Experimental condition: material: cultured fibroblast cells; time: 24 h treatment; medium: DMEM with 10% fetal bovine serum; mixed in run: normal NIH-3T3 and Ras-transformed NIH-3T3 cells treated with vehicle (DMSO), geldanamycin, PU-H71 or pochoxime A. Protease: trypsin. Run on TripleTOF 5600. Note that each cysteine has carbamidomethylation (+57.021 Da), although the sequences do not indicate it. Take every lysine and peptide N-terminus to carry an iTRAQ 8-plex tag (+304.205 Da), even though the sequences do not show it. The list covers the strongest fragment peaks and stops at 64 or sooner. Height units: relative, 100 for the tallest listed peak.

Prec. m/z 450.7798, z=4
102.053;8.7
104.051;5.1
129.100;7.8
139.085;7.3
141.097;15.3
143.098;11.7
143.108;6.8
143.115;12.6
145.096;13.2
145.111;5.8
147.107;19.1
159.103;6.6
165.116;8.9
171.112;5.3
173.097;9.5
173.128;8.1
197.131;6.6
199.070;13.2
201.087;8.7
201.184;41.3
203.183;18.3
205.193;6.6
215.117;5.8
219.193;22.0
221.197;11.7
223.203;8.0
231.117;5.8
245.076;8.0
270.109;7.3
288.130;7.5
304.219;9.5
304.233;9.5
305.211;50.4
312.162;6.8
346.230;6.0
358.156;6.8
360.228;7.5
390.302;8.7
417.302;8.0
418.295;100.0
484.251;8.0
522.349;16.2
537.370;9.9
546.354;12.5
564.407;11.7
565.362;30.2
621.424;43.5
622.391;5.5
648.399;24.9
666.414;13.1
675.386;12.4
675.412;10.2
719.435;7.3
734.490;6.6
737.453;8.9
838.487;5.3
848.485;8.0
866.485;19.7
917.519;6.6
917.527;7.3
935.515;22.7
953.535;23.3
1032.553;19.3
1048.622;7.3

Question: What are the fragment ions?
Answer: 564.407 y2, 621.424 y3, 418.295 b1, 565.362 b2, 666.414 b3, 737.453 b4, 866.485 b5, 953.535 b6, 648.399 b3-H2O, 719.435 b4-H2O, 848.485 b5-H2O, 935.515 b6-H2O, 390.302 a1, 537.370 a2, 305.211 cleaved tag

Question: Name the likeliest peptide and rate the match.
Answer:
* LFTAESLIGLK 99%

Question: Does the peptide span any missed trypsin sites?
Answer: Zero.